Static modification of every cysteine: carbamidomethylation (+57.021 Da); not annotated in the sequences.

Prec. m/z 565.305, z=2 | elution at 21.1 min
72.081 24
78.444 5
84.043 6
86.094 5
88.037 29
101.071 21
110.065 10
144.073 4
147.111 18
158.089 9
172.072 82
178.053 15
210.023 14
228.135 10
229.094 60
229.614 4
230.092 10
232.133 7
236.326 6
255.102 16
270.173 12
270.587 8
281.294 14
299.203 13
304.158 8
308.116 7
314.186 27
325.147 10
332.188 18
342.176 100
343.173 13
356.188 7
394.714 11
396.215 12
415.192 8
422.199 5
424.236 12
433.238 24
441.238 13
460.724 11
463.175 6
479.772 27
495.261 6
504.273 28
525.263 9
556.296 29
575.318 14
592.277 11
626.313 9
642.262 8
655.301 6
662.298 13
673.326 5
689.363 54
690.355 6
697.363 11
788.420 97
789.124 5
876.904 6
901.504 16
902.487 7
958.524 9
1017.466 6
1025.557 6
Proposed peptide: NGGLVNAATGQK (prob. 0.99)
Modifications: none
Molecular formula: C46H80N16O17
Theoretical neutral mass: 1128.5887 Da
Explained intensity: 65%
Neutral mass: 1128.595 Da
Order not fixed by the main ion series: N1-G2, G10-Q11
Fragment assignments:
72.081	V immonium
84.043	Q-NH3 immonium
86.094	L/I immonium
101.071	Q immonium
144.073	a2
147.111	y1
172.072	b2
228.135	internal GGL
229.094	b3
325.147	b4-NH3
332.188	y3
342.176	b4
356.188	internal VNAA
394.714	y8 2+
433.238	y4
441.238	b5
479.772	y10 2+
504.273	y5
556.296	p-H2O 2+
575.318	y6
626.313	b7
689.363	y7
697.363	b8
788.420	y8
901.504	y9
958.524	y10

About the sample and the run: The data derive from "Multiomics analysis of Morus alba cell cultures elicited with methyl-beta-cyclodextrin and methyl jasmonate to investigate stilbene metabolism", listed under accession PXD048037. Material from Morus alba was analysed. Recorded for this sample: material: suspension culture cells; extract: total protein, phenol extraction, tryptic digest. The proteins underwent trypsin digestion. The instrument in this experiment was 6550 iFunnel Q-TOF LC/MS; ions were fragmented by CID.